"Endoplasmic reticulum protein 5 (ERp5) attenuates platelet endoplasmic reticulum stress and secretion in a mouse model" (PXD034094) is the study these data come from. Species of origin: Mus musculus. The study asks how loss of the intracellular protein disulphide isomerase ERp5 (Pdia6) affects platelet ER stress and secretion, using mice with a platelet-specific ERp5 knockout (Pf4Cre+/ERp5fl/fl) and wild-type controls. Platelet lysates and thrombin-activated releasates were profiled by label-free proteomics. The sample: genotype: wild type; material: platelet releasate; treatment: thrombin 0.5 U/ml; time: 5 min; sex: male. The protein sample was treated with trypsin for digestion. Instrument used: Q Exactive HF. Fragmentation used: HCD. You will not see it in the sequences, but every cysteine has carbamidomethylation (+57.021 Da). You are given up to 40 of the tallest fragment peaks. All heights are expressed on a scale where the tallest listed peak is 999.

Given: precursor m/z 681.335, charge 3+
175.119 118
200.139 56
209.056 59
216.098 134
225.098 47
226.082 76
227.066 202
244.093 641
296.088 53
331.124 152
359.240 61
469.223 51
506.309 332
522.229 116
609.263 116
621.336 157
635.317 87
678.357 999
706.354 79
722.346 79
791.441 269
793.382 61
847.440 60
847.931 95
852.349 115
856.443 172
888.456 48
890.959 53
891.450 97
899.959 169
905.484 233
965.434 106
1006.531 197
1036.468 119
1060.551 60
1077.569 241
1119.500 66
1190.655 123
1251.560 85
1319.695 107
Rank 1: DQSPASHEIATNLGDFALR
Reliability: low
Competing matches: DQSPASHEIATNLGDFAIR [low]
Peak identities (first sequence): 678.36 -> y6, 244.09 -> b2, 506.31 -> y4, 791.44 -> y7, 1077.57 -> y10, 905.48 -> y8, 227.07 -> b2-NH3, 1006.53 -> y9, 856.44 -> y16++, 899.96 -> y17++, 621.34 -> y5, 331.12 -> b3, 216.10 -> a2, 1190.66 -> y11, 1036.47 -> b10, 175.12 -> y1, 522.23 -> internal PASHE, 852.35 -> b8, 1319.70 -> y12, 965.43 -> b9, 891.45 -> y17-NH3++, 847.93 -> y16-NH3++, 635.32 -> internal PASHEI, 1251.56 -> b12, 226.08 -> b2-H2O, 1119.50 -> b11-H2O, 359.24 -> y3, 1060.55 -> y10-NH3, 847.44 -> y16-H2O++, 890.96 -> y17-H2O++, 888.46 -> y8-NH3, 225.10 -> internal SH